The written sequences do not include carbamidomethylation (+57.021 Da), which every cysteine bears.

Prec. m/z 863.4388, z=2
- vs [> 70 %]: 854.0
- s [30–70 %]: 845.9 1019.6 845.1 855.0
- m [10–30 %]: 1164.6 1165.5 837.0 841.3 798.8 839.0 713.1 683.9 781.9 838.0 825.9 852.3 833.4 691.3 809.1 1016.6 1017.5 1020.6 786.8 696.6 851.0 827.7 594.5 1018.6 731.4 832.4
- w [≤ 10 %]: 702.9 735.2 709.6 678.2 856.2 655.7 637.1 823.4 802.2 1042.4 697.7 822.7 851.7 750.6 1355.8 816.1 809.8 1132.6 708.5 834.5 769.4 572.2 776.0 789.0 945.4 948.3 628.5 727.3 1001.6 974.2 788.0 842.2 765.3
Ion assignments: 854.0 = precursor-H2O²⁺; 1019.6 = y10; 1020.6 = y10 iso1; 594.5 = b5; 731.4 = y14²⁺; 1132.6 = y11
Ranking:
* YTLTDLPKPEGGSYGK, good
PTMs: none; Elemental formula: C78H120N18O26; Theoretical neutral mass: 1724.8621 Da; Matched intensity: 20%; Protein's organism: Ceratopteris richardii

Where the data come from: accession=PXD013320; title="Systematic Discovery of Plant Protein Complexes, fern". Organism of origin: Ceratopteris richardii. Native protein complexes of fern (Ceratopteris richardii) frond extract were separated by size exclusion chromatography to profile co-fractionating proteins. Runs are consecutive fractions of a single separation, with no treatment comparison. Sample details: run type: fraction series; material: frond extract; extract: native extract, size exclusion chromatography. Digest: trypsin. These spectra were measured on Orbitrap Fusion. Fragments were measured at unit resolution, so match them within 0.5 m/z.